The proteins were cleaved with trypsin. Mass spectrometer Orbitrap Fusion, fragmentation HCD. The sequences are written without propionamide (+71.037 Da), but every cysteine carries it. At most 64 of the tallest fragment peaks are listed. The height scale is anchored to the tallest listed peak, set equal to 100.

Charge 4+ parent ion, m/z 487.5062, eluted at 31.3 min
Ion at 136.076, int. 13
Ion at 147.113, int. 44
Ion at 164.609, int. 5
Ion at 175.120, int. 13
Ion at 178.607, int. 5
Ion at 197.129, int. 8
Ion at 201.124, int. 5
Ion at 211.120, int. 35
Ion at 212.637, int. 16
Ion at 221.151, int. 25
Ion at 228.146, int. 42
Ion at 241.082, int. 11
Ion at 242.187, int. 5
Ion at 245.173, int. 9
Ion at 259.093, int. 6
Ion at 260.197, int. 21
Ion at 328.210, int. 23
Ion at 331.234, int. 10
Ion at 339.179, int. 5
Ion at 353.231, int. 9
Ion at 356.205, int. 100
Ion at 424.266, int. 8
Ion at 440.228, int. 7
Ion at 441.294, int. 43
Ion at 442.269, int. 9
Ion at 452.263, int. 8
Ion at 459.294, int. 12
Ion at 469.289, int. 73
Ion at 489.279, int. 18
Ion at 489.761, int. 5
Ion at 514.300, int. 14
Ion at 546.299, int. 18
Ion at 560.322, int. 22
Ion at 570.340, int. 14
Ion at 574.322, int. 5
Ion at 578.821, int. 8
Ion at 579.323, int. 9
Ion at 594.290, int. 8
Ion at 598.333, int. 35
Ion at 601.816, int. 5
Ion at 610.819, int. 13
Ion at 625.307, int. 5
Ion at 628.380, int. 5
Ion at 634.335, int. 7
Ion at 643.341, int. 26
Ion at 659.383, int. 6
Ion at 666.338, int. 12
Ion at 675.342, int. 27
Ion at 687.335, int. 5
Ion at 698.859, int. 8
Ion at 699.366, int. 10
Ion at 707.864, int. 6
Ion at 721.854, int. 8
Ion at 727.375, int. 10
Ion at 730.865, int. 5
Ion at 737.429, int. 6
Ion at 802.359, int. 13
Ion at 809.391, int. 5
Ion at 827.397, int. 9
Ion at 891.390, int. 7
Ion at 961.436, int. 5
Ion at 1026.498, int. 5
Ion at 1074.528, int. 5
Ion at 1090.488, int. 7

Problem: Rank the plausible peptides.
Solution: ARQLEEELRTM(+15.99)DQALK, almost certain, 99%

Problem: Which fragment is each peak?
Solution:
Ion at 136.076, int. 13 ?
Ion at 147.113, int. 44 y(1)
Ion at 164.609, int. 5 ?
Ion at 175.120, int. 13 ?
Ion at 178.607, int. 5 b(3)++
Ion at 197.129, int. 8 ?
Ion at 201.124, int. 5 ?
Ion at 211.120, int. 35 b(2)-NH3
Ion at 212.637, int. 16 ?
Ion at 221.151, int. 25 ?
Ion at 228.146, int. 42 b(2)
Ion at 241.082, int. 11 int(EE-H2O)
Ion at 242.187, int. 5 y(2)-H2O
Ion at 245.173, int. 9 ?
Ion at 259.093, int. 6 int(EE)
Ion at 260.197, int. 21 y(2)
Ion at 328.210, int. 23 a(3)
Ion at 331.234, int. 10 y(3)
Ion at 339.179, int. 5 b(3)-NH3
Ion at 353.231, int. 9 ?
Ion at 356.205, int. 100 b(3)
Ion at 424.266, int. 8 ?
Ion at 440.228, int. 7 ?
Ion at 441.294, int. 43 a(4)
Ion at 442.269, int. 9 y(4)-NH3
Ion at 452.263, int. 8 b(4)-NH3
Ion at 459.294, int. 12 y(4)
Ion at 469.289, int. 73 b(4)
Ion at 489.279, int. 18 ?
Ion at 489.761, int. 5 y(8)++
Ion at 514.300, int. 14 y(9)-CH4SO++
Ion at 546.299, int. 18 y(9)++
Ion at 560.322, int. 22 ?
Ion at 570.340, int. 14 a(5)
Ion at 574.322, int. 5 y(5)
Ion at 578.821, int. 8 y(10)-CH4SO++
Ion at 579.323, int. 9 y(10)-CH4SO++ isotope
Ion at 594.290, int. 8 ?
Ion at 598.333, int. 35 b(5)
Ion at 601.816, int. 5 y(10)-H2O++
Ion at 610.819, int. 13 y(10)++
Ion at 625.307, int. 5 ?
Ion at 628.380, int. 5 ?
Ion at 634.335, int. 7 ?
Ion at 643.341, int. 26 y(11)-CH4SO++
Ion at 659.383, int. 6 ?
Ion at 666.338, int. 12 y(11)-H2O++
Ion at 675.342, int. 27 y(11)++
Ion at 687.335, int. 5 ?
Ion at 698.859, int. 8 ?
Ion at 699.366, int. 10 ?
Ion at 707.864, int. 6 ?
Ion at 721.854, int. 8 ?
Ion at 727.375, int. 10 b(6)
Ion at 730.865, int. 5 y(12)-H2O++
Ion at 737.429, int. 6 ?
Ion at 802.359, int. 13 ?
Ion at 809.391, int. 5 ?
Ion at 827.397, int. 9 ?
Ion at 891.390, int. 7 ?
Ion at 961.436, int. 5 ?
Ion at 1026.498, int. 5 ?
Ion at 1074.528, int. 5 ?
Ion at 1090.488, int. 7 ?